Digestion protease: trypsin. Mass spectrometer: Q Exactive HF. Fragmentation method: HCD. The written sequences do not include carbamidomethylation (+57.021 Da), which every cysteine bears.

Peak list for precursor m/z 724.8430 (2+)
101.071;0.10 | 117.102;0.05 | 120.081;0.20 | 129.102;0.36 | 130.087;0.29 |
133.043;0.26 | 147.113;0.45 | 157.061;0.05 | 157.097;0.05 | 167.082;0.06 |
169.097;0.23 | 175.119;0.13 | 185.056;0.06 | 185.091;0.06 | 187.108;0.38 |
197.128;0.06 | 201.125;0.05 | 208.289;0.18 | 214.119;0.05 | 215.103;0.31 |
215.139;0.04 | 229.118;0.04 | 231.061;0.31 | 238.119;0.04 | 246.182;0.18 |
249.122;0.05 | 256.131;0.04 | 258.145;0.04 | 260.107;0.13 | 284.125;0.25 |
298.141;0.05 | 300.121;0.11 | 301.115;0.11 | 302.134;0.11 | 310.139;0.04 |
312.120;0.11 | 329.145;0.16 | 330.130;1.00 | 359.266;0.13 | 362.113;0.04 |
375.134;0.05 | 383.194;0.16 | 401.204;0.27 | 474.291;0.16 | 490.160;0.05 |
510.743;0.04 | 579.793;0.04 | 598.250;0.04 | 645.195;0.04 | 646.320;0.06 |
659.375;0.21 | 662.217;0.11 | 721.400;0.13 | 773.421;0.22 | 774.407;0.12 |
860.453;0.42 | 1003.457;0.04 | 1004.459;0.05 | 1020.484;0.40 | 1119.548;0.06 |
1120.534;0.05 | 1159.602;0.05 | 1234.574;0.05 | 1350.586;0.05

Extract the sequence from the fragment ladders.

Precursor m/z 724.8430 at 2+ works out to 1447.671 Da neutral mass.

y series, C-terminal residue first, counted from water plus a proton (19.018):
y1 147.113: +128.095 = K
y2 246.182: +99.069 = V
y3 359.266: +113.084 = L/I
y4 474.291: +115.025 = D
y6 659.375: +185.084 = a gap that may be A + N, or G + Q (this step gives no order)
y7 773.421: +114.046 = N
y8 860.453: +87.032 = S
y9 1020.484: +160.031 = C(+57.02)
y10 1119.548: +99.064 = V
y11 1234.574: +115.026 = D
From the end of the y ladder to the whole peptide (MH+): 214.10 = a gap that may be D + V (this step gives no order)

Stepping through the b ions from the N-terminus, beginning from a proton (1.007):
b2 215.103: +214.096 = a gap that may be D + V (this step gives no order)
b3 330.130: +115.027 = D

The steps fix (214.096 Da)DVCSN(185.084 Da)DLVK, where a mass stands for residues that they leave open. L stands for leucine or isoleucine, which have the same mass.

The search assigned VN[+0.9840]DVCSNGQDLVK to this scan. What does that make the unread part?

214.096 Da is VN[+0.9840], whose residues add up to 214.095.
185.084 Da is GQ, whose residues add up to 185.080.
The whole peptide comes to 1447.661 Da, against 1447.671 measured.

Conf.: 90%
Competing matches: VNDVCSNGQDLVK picked at isotope +1 | 5%
Labelled peaks for the leading candidate:
* 147.113 = y1
* 246.182 = y2
* 359.266 = y3
* 474.291 = y4
* 659.375 = y6
* 773.421 = y7
* 860.453 = y8
* 1020.484 = y9
* 510.743 = y9++
* 1119.548 = y10
* 1234.574 = y11
* 215.103 = b2
* 330.130 = b3
* 129.102 = y1-H2O
* 130.087 = y1-NH3
* 1003.457 = y9-NH3
* 312.120 = b3-H2O
* 187.108 = a2
* 302.134 = a3
* 201.125 = int DL-CO
* 229.118 = int DL
* 231.061 = int N[+0.9840]D
* 260.107 = int VC
* 301.115 = int GQD
* 362.113 = int CSN
* 375.134 = int DVC
* 490.160 = int N[+0.9840]DVC
* 101.071 = imm Q
* 133.043 = imm C(cam)
* 1004.459 = y9-NH3 isotope